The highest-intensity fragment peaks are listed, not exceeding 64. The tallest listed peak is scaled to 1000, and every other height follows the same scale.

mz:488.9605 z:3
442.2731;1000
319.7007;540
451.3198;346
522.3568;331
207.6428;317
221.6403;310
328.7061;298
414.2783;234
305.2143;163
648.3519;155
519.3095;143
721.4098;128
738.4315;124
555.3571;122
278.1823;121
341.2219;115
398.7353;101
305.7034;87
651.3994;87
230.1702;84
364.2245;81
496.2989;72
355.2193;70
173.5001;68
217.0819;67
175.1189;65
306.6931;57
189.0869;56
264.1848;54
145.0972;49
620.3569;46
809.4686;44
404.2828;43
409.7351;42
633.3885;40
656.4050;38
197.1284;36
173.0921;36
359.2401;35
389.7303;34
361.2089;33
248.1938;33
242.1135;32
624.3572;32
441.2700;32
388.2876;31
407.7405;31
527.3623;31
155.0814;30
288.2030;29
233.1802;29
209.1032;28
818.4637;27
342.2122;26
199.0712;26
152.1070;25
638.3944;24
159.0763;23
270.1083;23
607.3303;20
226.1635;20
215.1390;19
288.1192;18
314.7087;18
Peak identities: b1 (442.2731), b3-H2O^2+ (319.7007), y1 (451.3198), y2 (522.3568), b1^2+ (221.6403), b3^2+ (328.7061), a1 (414.2783), cleaved tag (305.2143), y4-NH3 (721.4098), y4 (738.4315), b2 (555.3571), b2^2+ (278.1823), b5-H2O^2+ (398.7353), y3 (651.3994), b4^2+ (364.2245), b4-H2O^2+ (355.2193), internal SE (217.0819), internal SE-CO (189.0869), internal TA-CO (145.0972), y5 (809.4686), y3-H2O (633.3885), b3 (656.4050), internal LT-H2O (197.1284), internal TA (173.0921), y4-NH3^2+ (361.2089), b5^2+ (407.7405), a2 (527.3623), internal TA-H2O (155.0814), internal SE-H2O (199.0712), b3-H2O (638.3944), internal AS (159.0763), internal ASE-H2O (270.1083), y1^2+ (226.1635), internal LT (215.1390), internal ASE (288.1192)
First choice: [+304.2071]-HLTASEAK[+304.2071] [0.99]
Mods: a TMTpro tag on the N-terminus and a TMTpro tag on K8; Theoretical neutral mass: 1463.8593 Da; Mass error: +0.2 ppm; Bond coverage: 7 of 7; Protein: Flap endonuclease 1 (Fen1, Q5XIP6); Position in protein: 193-200; Order not fixed by the main ion series: none

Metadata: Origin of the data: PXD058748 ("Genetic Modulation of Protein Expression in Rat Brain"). The analysed material came from Rattus norvegicus. Sample details: material: whole brain. The protease used was trypsin. The peptide ions were fragmented by HCD; the mass spectrometer was Orbitrap Fusion.